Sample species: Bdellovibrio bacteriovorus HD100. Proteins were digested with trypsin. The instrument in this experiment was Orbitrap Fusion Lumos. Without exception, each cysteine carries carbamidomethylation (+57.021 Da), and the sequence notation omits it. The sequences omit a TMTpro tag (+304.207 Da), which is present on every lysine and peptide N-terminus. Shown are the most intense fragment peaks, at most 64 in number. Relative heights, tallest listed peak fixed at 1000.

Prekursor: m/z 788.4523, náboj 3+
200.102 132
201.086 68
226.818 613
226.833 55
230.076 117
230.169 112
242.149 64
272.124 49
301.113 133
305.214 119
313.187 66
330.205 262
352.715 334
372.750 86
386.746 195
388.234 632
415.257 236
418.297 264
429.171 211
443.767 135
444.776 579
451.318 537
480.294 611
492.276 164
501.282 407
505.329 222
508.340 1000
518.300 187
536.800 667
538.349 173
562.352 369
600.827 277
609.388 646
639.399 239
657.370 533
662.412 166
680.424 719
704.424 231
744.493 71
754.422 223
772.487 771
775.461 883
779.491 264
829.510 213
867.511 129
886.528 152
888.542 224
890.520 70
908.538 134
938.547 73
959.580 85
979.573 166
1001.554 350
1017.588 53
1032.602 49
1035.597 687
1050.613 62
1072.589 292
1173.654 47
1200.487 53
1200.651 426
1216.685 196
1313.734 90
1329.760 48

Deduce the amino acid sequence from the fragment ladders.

Converting the precursor at m/z 788.4523 (3+) to neutral mass gives 2362.335 Da.

The y ladder begins at 19.018 (water plus a proton) and is read from the C-terminus:
y1 451.318: +432.300 = K(+304.21)
y2 508.340: +57.022 = G
y3 609.388: +101.048 = T
y4 680.424: +71.036 = A
y5 779.491: +99.067 = V
y6 908.538: +129.047 = E
y7 979.573: +71.035 = A
y8 1050.613: +71.040 = A
Taking the last y ion from MH+ leaves 1312.73 = an unresolved gap

The b ladder begins at 1.007 (a proton) and is read from the N-terminus:
b1 418.297: +417.290 = L/I with the terminal +304.21
b2 505.329: +87.032 = S
b3 562.352: +57.023 = G
b5 772.487: +210.135 = a gap that could be L/I + P
b6 829.510: +57.023 = G
b7 886.528: +57.018 = G
b8 1001.554: +115.026 = D
b9 1072.589: +71.035 = A
b10 1200.651: +128.062 = Q
b11 1313.734: +113.083 = L/I

Reading, N- to C-terminus: LSG{210.135}GGDAQLAAEVATGK (unresolved stretches are given as masses). L = Leu or Ile.

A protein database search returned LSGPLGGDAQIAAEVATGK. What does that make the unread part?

PL weighs 210.137, for the gap of 210.135.
The peptide's calculated mass is 2362.335 Da.

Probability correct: 99%
Ion assignments:
230.08  int GGD
272.12  int AAE
301.11  int GGDA
305.21  tag ion
313.19  int AQI
418.30  b1+
451.32  y1+
505.33  b2+
508.34  y2+
562.35  b3+
609.39  y3+
662.41  y4-H2O+
680.42  y4+
744.49  a5+
772.49  b5+
779.49  y5+
829.51  b6+
886.53  b7+
890.52  y6-H2O+
908.54  y6+
979.57  y7+
1001.55  b8+
1032.60  y8-H2O+
1050.61  y8+
1072.59  b9+
1200.65  b10+
1313.73  b11+